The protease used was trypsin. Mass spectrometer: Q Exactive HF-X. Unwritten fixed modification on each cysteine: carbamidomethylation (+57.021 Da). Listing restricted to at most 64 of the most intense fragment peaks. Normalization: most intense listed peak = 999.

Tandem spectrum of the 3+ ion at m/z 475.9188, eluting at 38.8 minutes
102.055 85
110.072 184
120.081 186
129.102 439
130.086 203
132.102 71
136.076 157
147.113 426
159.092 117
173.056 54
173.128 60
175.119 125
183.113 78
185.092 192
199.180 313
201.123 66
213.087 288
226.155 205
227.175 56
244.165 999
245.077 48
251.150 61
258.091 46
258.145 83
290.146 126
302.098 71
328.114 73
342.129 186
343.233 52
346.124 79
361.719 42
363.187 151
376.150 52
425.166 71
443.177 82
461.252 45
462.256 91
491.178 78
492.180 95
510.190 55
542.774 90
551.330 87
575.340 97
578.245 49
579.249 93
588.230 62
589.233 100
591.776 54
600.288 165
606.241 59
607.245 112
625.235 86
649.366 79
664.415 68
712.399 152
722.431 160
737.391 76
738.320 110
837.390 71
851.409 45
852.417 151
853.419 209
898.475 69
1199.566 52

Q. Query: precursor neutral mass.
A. (m/z − 1.00728) × 3 = 1424.735 Da.

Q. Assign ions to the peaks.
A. 102.055 is immonium E, 110.072 is immonium H, 129.102 is y1-H2O, 130.086 is y1-NH3, 147.113 is y1, 159.092 is immonium W, 199.180 is a2, 227.175 is b2, 258.145 is y2-H2O, 302.098 is internal N[Deamidated]GE, 363.187 is y3, 462.256 is y4, 542.774 is y9++, 575.340 is y5, 591.776 is y10-NH3++, 600.288 is y10++, 712.399 is y6, 851.409 is b7, 898.475 is y7, 1199.566 is y10

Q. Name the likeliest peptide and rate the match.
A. ILN[Deamidated]GEWHLVSEK
Assignment confidence: 0.99